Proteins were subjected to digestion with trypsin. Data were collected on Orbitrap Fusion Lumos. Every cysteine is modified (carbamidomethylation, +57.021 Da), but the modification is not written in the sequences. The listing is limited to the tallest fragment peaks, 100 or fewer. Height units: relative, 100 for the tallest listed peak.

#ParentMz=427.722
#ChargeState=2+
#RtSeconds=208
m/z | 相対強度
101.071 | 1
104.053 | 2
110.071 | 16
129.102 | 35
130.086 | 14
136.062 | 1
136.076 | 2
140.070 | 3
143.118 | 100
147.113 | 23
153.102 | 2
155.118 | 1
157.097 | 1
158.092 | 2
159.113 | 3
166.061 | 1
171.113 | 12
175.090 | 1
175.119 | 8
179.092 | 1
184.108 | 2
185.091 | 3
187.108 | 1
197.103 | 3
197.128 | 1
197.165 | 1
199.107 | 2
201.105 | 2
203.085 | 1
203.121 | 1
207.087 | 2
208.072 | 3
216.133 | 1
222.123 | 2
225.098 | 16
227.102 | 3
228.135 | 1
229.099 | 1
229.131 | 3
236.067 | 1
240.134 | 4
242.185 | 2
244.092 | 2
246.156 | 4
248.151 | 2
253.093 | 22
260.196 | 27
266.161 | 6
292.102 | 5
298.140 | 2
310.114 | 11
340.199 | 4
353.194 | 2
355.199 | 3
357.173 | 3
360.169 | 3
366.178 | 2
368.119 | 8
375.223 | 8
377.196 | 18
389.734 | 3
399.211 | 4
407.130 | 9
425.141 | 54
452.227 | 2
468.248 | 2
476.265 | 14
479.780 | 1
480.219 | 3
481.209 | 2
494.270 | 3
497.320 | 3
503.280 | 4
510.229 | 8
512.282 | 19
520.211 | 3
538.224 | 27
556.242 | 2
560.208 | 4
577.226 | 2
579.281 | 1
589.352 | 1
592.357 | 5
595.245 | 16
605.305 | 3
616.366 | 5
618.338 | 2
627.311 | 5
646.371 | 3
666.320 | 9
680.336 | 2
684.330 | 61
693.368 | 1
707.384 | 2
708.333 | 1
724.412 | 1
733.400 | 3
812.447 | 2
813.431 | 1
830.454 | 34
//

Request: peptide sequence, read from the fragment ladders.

The precursor is at m/z 427.722, its charge is 2+, and its neutral mass is 853.429 Da.

Here is the y series, read from the C-terminus and starting from water plus a proton (19.018):
y1 147.113: +128.095 = K
y2 260.196: +113.083 = L/I
y3 375.223: +115.027 = D
y4 512.282: +137.059 = H
y5 627.311: +115.029 = D
y6 684.330: +57.019 = G
The gap from the last y ion to the whole peptide (MH+) is 170.11, which corresponds to a gap consistent with A + V, or G + L/I

b ladder (N-terminus first), start = proton (1.007):
b2 171.113: +170.106 = a gap consistent with A + V, or G + L/I
b3 228.135: +57.022 = G
b5 480.219: +252.084 = a gap consistent with D + H
b6 595.245: +115.026 = D
b7 708.333: +113.088 = L/I
Step from the final b ion to the whole peptide (MH+ - H2O): 128.09 = K

That gives <170.106>GDHDLK; these steps do not settle the rest. I and L are not distinguished.

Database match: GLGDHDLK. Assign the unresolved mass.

- GL: calculated 170.106, observed 170.106
Calculated mass 853.429 Da; observed 853.429 Da.

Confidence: almost certain, 99%
Fragment matches: imm. H 110.071, y1-H2O 129.102, y1-NH3 130.086, a2 143.118, y1 147.113, b2-H2O 153.102, b2 171.113, int DH-CO 225.098, b3 228.135, y2-H2O 242.185, int DH 253.093, y2 260.196, int GDH 310.114, int HDL 366.178, int DHD 368.119, y3 375.223, y7^2 399.211, int GDHD 425.141, a5 452.227, b5 480.219, y4-H2O 494.270, y4 512.282, b6 595.245, y5 627.311, y6-H2O 666.320, a7 680.336, y6 684.330, b7 708.333